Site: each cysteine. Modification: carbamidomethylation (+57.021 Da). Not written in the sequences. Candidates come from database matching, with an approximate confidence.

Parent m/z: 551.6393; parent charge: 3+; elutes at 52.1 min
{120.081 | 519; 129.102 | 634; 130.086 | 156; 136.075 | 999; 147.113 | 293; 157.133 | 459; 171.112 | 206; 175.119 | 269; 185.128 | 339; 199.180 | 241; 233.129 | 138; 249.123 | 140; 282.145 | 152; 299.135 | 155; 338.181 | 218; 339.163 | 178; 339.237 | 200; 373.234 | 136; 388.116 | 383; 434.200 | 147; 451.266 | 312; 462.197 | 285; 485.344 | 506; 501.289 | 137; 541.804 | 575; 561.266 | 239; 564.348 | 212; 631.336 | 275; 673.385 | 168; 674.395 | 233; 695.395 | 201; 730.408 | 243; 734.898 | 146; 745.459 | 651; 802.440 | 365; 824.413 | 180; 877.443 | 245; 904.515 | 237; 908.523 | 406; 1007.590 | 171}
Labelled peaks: y1 147.11; y4 485.34; y6 745.46; y6^2 373.23; y7 908.52; y8 1007.59; y12^2 734.90; b2 185.13; y1-H2O 129.10; y1-NH3 130.09; a2 157.13; int PSN 299.14; int PLK 339.24; int PSNY 462.20; int PSNYV 561.27; imm Y 136.08
Likeliest peptide: IAPSNYVYPYPLKK, probability 90%
Modifications: none
Precursor error: -0.8 ppm
Matched intensity: 49%
Bonds covered: 6 of 13
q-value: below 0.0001
Taxon: Nasonia vitripennis
Order taken from the database: I1-A2, P3-Y6, P9-Y10, P11-K13

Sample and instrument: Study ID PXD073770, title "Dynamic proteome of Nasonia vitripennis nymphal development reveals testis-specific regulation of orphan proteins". The sample derives from Nasonia vitripennis. The peptides result from digestion with trypsin. Instrument = Q Exactive HF.